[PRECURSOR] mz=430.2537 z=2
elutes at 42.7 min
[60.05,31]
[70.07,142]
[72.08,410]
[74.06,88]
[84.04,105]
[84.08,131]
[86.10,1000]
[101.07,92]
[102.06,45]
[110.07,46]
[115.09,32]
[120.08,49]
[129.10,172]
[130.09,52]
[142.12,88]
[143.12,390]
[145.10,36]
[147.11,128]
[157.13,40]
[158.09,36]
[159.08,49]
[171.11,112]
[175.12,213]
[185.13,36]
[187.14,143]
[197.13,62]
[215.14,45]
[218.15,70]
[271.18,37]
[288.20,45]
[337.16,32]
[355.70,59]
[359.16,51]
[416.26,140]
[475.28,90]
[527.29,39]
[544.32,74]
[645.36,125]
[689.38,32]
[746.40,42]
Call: ITTQGAIR - secure
Elemental formula: C36H66N12O12; Error: +0.6 ppm; Bond coverage: 5 of 7; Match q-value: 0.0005; Order taken from the database: I1-T2, G5-A6
Annotation:
[60.05,31] ?
[70.07,142] ?
[72.08,410] ?
[74.06,88] imm T
[84.04,105] imm Q-17
[84.08,131] ?
[86.10,1000] imm L/I
[101.07,92] imm Q
[102.06,45] ?
[110.07,46] ?
[115.09,32] ?
[120.08,49] ?
[129.10,172] ?
[130.09,52] ?
[142.12,88] ?
[143.12,390] ?
[145.10,36] ?
[147.11,128] ?
[157.13,40] AI-28 internal
[158.09,36] y1-17
[159.08,49] ?
[171.11,112] ?
[175.12,213] y1
[185.13,36] AI internal
[187.14,143] a2
[197.13,62] b2-18
[215.14,45] b2
[218.15,70] ?
[271.18,37] y2-17
[288.20,45] y2
[337.16,32] ?
[355.70,59] ?
[359.16,51] ?
[416.26,140] y4
[475.28,90] ?
[527.29,39] y5-17
[544.32,74] y5
[645.36,125] y6
[689.38,32] ?
[746.40,42] ?

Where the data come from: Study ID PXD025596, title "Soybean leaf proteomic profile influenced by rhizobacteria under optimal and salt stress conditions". The analysed material came from Glycine max. Experimental condition: material: leaf; setting: growth chamber, vermiculite; time: 28 days after planting. Protease: trypsin. MS/MS acquired on Q Exactive HF.